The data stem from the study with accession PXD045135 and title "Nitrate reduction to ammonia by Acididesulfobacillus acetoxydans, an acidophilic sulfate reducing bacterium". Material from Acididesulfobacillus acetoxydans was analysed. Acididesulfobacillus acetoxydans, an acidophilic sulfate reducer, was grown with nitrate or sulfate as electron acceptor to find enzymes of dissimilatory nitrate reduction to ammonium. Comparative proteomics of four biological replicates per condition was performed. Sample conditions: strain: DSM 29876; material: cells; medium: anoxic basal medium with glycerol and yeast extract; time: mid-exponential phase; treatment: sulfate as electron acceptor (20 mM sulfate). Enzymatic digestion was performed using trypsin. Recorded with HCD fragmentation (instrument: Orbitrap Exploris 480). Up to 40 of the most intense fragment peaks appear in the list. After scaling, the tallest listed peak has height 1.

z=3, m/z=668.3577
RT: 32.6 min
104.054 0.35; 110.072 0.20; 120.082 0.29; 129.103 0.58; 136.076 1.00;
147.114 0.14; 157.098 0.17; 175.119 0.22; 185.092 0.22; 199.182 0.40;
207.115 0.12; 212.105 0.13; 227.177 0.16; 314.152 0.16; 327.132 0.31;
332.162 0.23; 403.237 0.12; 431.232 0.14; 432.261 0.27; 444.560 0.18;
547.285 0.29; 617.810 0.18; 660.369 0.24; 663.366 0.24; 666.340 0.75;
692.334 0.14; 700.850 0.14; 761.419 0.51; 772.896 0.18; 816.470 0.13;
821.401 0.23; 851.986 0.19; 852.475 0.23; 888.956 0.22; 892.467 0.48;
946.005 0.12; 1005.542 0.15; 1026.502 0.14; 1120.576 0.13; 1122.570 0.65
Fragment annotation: 136.08: Imm-Y, 1122.57: y9, 199.18: a2, 104.05: Imm-M, 120.08: Imm-F, 888.96: y15++, 175.12: y1, 110.07: Imm-H, 772.90: y13++, 227.18: b2
Candidate: LLTMALTHPSYLFENPR 0.90
Modifications: none | Molecular formula: C92H143N23O25S | Theoretical neutral mass: 2002.0346 Da | Explained intensity: 34% | Bonds covered: 4 of 16 | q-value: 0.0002 | Source protein: Ribonuclease 3 (rnc, A0A8S0VY80) | Taxon: Acididesulfobacillus acetoxydans | Observed mass: 2002.051 Da | Order not fixed by the main ion series: T3-M4, A5-H8, P9-P16